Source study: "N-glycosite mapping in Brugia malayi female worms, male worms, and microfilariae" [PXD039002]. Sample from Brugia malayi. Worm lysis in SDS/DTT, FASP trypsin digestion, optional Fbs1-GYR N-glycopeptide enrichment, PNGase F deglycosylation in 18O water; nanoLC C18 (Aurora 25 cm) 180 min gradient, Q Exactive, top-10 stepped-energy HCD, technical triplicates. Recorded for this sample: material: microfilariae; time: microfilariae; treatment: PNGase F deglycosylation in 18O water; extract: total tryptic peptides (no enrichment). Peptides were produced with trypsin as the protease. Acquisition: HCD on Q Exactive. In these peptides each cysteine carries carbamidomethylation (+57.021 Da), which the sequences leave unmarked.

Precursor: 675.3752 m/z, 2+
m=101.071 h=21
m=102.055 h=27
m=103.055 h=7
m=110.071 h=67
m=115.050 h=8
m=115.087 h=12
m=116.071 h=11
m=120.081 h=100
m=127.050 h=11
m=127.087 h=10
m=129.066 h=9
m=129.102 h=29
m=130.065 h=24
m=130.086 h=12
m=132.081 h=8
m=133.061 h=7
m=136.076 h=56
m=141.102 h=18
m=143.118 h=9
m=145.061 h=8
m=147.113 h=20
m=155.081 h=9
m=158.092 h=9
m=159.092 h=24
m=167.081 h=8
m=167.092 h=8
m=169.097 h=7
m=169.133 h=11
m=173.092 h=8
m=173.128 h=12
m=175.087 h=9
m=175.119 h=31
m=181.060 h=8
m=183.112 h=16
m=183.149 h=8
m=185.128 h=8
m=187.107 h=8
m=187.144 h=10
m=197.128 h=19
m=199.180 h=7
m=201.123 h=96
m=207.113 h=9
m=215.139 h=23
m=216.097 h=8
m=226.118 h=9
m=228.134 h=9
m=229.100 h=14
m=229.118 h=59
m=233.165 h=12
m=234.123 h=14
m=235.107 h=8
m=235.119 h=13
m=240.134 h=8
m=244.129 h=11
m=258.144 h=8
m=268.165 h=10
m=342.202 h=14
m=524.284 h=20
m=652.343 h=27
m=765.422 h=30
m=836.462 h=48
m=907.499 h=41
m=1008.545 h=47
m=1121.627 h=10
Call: DLLTAAIQSVYR (almost certain, 99%)
Modifications: none
Theoretical neutral mass: 1348.7351 Da
Error: +0.6 ppm
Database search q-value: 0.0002
Precursor neutral mass: 1348.736 Da
Order not shown by the fragments: D1-L2, S9-Y11
What each peak is:
m/z 175.12: y1
m/z 524.28: y4
m/z 652.34: y5
m/z 765.42: y6
m/z 836.46: y7
m/z 907.50: y8
m/z 1008.55: y9
m/z 1121.63: y10
m/z 229.12: b2
m/z 342.20: b3
m/z 158.09: y1-17
m/z 201.12: a2
m/z 226.12: internal TAA-18
m/z 244.13: internal TAA
m/z 101.07: imm. Q
m/z 136.08: imm. Y